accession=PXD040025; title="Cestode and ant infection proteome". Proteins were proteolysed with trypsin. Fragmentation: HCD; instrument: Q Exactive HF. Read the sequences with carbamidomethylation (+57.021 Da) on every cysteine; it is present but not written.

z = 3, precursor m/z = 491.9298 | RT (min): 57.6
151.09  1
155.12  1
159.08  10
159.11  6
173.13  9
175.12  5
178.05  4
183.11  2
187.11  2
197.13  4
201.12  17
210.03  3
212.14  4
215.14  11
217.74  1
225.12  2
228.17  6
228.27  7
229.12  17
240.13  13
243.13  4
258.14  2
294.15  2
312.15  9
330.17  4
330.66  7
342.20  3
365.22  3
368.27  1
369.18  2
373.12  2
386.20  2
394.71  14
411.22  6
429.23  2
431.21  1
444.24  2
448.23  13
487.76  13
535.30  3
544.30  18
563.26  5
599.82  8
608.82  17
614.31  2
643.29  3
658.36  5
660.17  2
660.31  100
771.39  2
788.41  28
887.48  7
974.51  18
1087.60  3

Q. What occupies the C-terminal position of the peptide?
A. Arginine (R)

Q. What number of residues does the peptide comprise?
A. Peptide length = 13 residues.

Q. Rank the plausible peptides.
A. GTVELSVKPDCIR
Estimated confidence: 99%
Other candidates: nothing close

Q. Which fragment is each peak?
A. b2 at 159.08; int SV-28 at 159.11; int TV-28 at 173.13; y1 at 175.12; int TV-18 at 183.11; int SV at 187.11; int TV at 201.12; int EL-28 at 215.14; int EL-18 at 225.12; int VK at 228.17; int VE at 229.12; b3-18 at 240.13; int EL at 243.13; b3 at 258.14; int TVE-18 at 312.15; int TVE at 330.17; y5(2+) at 330.66; int VEL at 342.20; b4-18 at 369.18; int PDC at 373.12; y6-17(2+) at 386.20; y6(2+) at 394.71; int VELS at 429.23; y3-17 at 431.21; y7(2+) at 444.24; y3 at 448.23; y8(2+) at 487.76; y9-18(2+) at 535.30; y9(2+) at 544.30; y4 at 563.26; y10-18(2+) at 599.82; y10(2+) at 608.82; y5-17 at 643.29; y11(2+) at 658.36; y5 at 660.31; y6-17 at 771.39; y6 at 788.41; y7 at 887.48; y8 at 974.51; y9 at 1087.60

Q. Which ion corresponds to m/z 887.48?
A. The ion y7 accounts for m/z 887.48: the last 7 residues (VKPDCIR), charge 1+.

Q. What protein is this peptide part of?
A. Apolipophorins (LOC112453878, A0A6J1PMU0, Temnothorax curvispinosus), residues 70 to 82; number of other genes with the same peptide: 1.